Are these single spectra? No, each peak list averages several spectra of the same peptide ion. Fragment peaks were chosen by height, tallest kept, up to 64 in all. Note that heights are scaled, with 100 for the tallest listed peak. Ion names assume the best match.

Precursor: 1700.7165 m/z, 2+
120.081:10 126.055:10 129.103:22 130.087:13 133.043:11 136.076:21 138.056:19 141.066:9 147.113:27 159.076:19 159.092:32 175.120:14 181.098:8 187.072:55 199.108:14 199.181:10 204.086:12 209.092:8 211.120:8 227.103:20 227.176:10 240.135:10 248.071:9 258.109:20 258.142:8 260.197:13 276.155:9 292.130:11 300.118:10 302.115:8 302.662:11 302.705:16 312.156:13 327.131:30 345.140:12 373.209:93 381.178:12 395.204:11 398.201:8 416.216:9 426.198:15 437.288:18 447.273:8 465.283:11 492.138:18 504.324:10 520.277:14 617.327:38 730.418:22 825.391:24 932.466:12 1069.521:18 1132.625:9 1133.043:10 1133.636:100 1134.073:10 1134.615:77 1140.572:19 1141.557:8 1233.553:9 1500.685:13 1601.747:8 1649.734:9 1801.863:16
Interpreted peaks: 147.113: y1 +K | 276.155: y2 +E | 373.209: y3 +P | 520.277: y4 +F | 617.327: y5 +P | 730.418: y6 +L | 932.466: y8 +SD | 1069.521: y9 +H | 1140.572: y10 +A | 1601.747: y14 | 1233.553: y21 2+ | 187.072: b2 +GE | 258.109: b3 +A | 345.140: b4 +S | 129.103: y1-H2O | 130.087: y1-NH3 | 258.142: y2-H2O | 327.131: b4-H2O | 426.198: b5-H2O | 159.076: a2 | 199.108: internal PE-CO | 209.092: internal PE-H2O | 227.103: internal PE | 248.071: internal C[Carbamidomethyl]S | 302.115: internal DW | 395.204: internal VAHS | 492.138: internal C[Carbamidomethyl]SED | 120.081: imm F | 133.043: imm C(cam) | 159.092: imm W | 1141.557: y10 13C
Proposed sequence: GEASVC[Carbamidomethyl]SEDWESGEEFTC[Carbamidomethyl]TVAHSDLPFPEK
Certainty: firm
Modified residues: carbamidomethylation on C6 and carbamidomethylation on C18
Molecular formula: C145H210N36O55S2
Theoretical neutral mass: 3399.4184 Da
Explained intensity: 53%
Cleavages seen: 14 of 29

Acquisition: Source organism: Escherichia coli. Fragmentation used: HCD.